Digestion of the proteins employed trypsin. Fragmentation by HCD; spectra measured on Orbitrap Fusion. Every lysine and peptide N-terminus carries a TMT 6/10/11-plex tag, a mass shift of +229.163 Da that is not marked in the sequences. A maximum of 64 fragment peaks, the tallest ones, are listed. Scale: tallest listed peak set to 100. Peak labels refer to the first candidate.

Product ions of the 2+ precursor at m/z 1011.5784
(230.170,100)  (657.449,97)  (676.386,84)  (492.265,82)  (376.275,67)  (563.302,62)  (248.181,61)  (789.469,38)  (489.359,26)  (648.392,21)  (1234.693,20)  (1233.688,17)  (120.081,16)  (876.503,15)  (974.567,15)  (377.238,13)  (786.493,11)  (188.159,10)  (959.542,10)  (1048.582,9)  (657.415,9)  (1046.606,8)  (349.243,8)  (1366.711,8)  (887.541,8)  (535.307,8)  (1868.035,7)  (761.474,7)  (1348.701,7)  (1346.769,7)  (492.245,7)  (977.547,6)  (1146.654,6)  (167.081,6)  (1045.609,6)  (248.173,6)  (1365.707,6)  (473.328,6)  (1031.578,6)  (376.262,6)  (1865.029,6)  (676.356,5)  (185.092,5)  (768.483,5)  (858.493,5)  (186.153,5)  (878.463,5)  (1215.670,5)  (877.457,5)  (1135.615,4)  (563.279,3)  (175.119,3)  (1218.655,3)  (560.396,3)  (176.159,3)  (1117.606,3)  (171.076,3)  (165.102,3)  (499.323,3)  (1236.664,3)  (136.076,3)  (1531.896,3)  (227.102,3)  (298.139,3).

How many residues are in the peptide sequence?
15 residues.

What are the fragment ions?
whole tag 230.17, y4+ 657.45, b4+ 676.39, b2+ 492.27, y1+ 376.28, b3+ 563.30, b5+ 789.47, y2+ 489.36, a4+ 648.39, y10+ M+1 1234.69, y10+ 1233.69, imm(F) 120.08, b6+ 876.50, y7+ 974.57, b1+ 377.24, y5+ 786.49, b7-H2O+ 959.54, b8+ 1048.58, a1+ 349.24, b11+ M+1 1366.71, y6+ 887.54, a3+ 535.31, a5+ 761.47, y11+ 1346.77, b7+ 977.55, y9+ 1146.65, y8+ 1045.61, b11+ 1365.71, y5-H2O+ 768.48, b6-H2O+ 858.49, y10-H2O+ 1215.67, b9+ 1135.62, b10-H2O+ 1218.66, y3+ 560.40, b9-H2O+ 1117.61, b10+ 1236.66, int. EP 227.10, int. EPA 298.14

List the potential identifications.
FDALISTASTEPALK
Estimated confidence: 0.99

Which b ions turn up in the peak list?
b1, b2, b3, b4, b5, b6, b7, b8, b9, b10 and b11.

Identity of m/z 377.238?
The ion observed at m/z 377.238 is b1+. It represents the first residue (F), charge 1+.

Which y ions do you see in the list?
y1, y2, y3, y4, y5, y6, y7, y8, y9, y10 and y11.